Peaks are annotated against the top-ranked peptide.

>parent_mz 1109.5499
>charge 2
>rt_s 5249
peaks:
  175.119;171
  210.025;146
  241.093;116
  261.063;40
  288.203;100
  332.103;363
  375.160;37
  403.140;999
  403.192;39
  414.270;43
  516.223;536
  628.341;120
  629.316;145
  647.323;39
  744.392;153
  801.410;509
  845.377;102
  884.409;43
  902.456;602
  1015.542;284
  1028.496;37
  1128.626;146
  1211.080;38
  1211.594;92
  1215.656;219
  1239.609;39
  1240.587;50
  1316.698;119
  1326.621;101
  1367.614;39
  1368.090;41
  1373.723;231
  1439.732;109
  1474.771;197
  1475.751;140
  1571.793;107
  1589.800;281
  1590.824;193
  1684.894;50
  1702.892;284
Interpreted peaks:
175.12 → y1
288.20 → y2
744.39 → y6
801.41 → y7
902.46 → y8
1015.54 → y9
1128.63 → y10
1215.66 → y11
1316.70 → y12
1373.72 → y13
1474.77 → y14
1589.80 → y15
1702.89 → y16
261.06 → b2
332.10 → b3
403.14 → b4
516.22 → b5
629.32 → b6
845.38 → b8
1571.79 → b16
1684.89 → y16-H2O
Possible identities:
1) (carb)-GC(cam)AAILDTGTSLITGPTEEIR | confident
PTMs: carbamylation on the N-terminus and carbamidomethylation on C2
Theoretical neutral mass: 2217.0947 Da
Error: -4.3 ppm
Source protein: Napsin-A (NAPSA, O96009)
Neutral mass: 2217.085 Da
Residues the ladder does not order: G1-C2, T17-E19

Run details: Sample organism: Homo sapiens. Enzyme: trypsin. Fragmentation type: HCD.